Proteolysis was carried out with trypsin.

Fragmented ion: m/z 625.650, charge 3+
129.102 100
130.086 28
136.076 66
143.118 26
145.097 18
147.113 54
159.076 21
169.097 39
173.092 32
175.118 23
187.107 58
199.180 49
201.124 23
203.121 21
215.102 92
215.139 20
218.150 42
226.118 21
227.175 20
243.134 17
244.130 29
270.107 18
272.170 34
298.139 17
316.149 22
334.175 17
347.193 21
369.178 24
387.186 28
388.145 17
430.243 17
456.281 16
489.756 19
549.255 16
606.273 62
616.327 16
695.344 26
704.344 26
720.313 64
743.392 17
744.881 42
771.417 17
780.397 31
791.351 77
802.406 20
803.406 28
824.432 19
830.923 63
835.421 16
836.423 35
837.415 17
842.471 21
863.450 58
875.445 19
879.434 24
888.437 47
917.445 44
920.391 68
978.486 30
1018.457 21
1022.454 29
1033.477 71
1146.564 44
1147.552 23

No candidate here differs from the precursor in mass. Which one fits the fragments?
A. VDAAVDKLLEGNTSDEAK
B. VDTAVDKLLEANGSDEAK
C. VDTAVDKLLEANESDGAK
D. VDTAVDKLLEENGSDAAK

VDTAVDKLLEANGSDEAK, candidate B.

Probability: 0.99
Fragment annotation: y1-H2O 129.102, y1-NH3 130.086, int(TA-CO) 145.097, y1 147.113, int(TA) 173.092, a2 187.107, int(LL-CO) 199.180, y2-NH3 201.124, b2 215.102, int(LE-CO) 215.139, y2 218.150, int(LL) 227.175, int(LE) 243.134, int(DK) 244.130, b3-H2O 298.139, b3 316.149, y3 347.193, b4-H2O 369.178, b4 387.186, int(VDKL) 456.281, y5 549.255, y6 606.273, y13++ 695.344, y7 720.313, y14++ 744.881, y15++ 780.397, y8 791.351, y16++ 830.923, b8 842.471, y17-H2O++ 879.434, y17++ 888.437, y9 920.391, y10 1033.477, y11 1146.564